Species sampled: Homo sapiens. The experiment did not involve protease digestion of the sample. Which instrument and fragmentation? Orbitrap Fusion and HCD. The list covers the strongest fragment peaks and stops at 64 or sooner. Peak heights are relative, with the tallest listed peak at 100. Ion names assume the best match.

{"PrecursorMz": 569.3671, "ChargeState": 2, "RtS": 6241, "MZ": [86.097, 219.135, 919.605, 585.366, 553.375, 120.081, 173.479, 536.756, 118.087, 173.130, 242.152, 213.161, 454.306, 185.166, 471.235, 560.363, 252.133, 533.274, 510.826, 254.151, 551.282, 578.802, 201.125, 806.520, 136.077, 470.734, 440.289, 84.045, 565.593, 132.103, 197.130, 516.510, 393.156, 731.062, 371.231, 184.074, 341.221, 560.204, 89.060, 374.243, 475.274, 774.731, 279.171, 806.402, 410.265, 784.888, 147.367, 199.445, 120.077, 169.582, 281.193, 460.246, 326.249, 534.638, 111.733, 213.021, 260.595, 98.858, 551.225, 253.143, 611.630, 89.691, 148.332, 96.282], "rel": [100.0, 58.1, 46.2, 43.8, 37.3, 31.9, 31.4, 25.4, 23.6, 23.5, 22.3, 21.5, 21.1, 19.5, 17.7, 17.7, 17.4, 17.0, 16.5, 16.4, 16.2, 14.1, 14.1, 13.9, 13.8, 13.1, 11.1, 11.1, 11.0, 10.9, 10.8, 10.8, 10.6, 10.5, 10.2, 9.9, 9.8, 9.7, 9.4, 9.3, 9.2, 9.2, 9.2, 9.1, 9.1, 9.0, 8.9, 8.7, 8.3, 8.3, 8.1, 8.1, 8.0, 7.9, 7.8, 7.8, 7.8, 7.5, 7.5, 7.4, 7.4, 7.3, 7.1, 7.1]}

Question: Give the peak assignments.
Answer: {"immonium Q-NH3": 84.045, "immonium L/I": 86.097, "y1": 118.087, "a2": 185.166, "internal VP": 197.130, "y2-H2O": 201.125, "b2": 213.161, "y2": 219.135, "internal LQ": 242.152, "internal PVG": 254.151, "b3": 326.249, "internal LQV": 341.221, "y4-H2O": 371.231, "b4": 454.306, "b5": 553.375, "parent-H2O++": 560.363, "y6": 585.366, "b8": 806.520, "b9": 919.605}

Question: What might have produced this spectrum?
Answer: VILQVPVGLTV
Confidence: confident

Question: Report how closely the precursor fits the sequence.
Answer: That is an error of +2.4 ppm, since the calculated m/z is 569.3657.

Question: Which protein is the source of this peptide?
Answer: GPI alpha-1,4-mannosyltransferase I, stabilizing subunit (PIGX, Q8TBF5), residues 216 to 226.

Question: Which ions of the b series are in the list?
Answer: b2, b3, b4, b5, b8 and b9.

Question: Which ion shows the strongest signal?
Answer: The peak at m/z 86.097 is assigned to immonium L/I, which represents the immonium ion of leucine or isoleucine.